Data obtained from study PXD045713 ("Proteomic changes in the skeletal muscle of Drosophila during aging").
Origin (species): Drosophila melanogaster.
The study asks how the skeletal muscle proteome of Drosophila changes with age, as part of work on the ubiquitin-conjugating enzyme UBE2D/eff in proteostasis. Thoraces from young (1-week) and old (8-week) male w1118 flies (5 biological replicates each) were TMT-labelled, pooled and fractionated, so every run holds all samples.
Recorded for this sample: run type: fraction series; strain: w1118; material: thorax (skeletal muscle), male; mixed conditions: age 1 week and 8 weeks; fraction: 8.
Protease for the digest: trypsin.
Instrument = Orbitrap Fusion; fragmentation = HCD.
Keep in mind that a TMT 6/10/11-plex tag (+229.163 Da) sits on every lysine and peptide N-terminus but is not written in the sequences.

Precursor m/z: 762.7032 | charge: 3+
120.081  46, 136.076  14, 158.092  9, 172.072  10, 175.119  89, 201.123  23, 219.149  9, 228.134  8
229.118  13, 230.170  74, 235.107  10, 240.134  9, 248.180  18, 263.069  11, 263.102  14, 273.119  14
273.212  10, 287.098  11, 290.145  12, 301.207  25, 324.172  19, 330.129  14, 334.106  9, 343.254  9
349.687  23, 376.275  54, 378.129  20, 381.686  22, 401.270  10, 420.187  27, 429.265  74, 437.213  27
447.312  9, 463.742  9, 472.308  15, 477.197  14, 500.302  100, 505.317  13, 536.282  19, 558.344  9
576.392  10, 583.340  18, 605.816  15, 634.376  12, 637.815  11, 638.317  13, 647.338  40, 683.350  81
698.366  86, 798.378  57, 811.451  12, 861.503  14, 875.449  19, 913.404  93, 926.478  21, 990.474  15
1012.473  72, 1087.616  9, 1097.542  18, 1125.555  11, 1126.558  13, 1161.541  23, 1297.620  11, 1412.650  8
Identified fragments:
- y1 +R, 175.119
- y2 +D, 290.145
- y3 +F, 437.213
- y4 +V, 536.282
- y5 +F, 683.350
- y6 +D, 798.378
- y7 +D, 913.404
- y8 +V, 1012.473
- y9 +L, 1125.555
- b1 +A, 301.207
- b2 +Q, 429.265
- b3 +A, 500.302
- b4 +M[Oxidation], 647.338
- b6 +DL, 875.449
- b7 +D, 990.474
- b9 +GN, 1161.541
- y1-NH3, 158.092
- y2-NH3, 273.119
- y3-NH3, 420.187
- b4-CH4SO, 583.340
- b5-CH4SO, 698.366
- b6-CH4SO, 811.451
- b7-CH4SO, 926.478
- b9-CH4SO, 1097.542
- a1, 273.212
- a2, 401.270
- a3, 472.308
- internal GN, 172.072
- internal DL-CO, 201.123
- internal NL, 228.134
- internal DL, 229.118
- internal DF-CO, 235.107
- internal M[Oxidation]D, 263.069
- internal DF, 263.102
- internal DGN, 287.098
- internal VDD, 330.129
- internal AM[Oxidation]D, 334.106
- internal DDF, 378.129
- internal VDDF, 477.197
- F immonium, 120.081
- cleaved tag, 230.170
- y9 isotope, 1126.558
Match: AQAM[Oxidation]DLDGNLVDDFVFDR
Probability correct: 0.99
Modifications: oxidation on M4 | Elemental formula: C96[13C]4H153N24[15N]O34S | Calculated mass: 2285.0837 Da | Error: +1.8 ppm | Explained intensity: 80% | Bonds covered: 15 of 17 | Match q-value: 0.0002 | Residues whose order the peaks leave open: D5-L6, G8-N9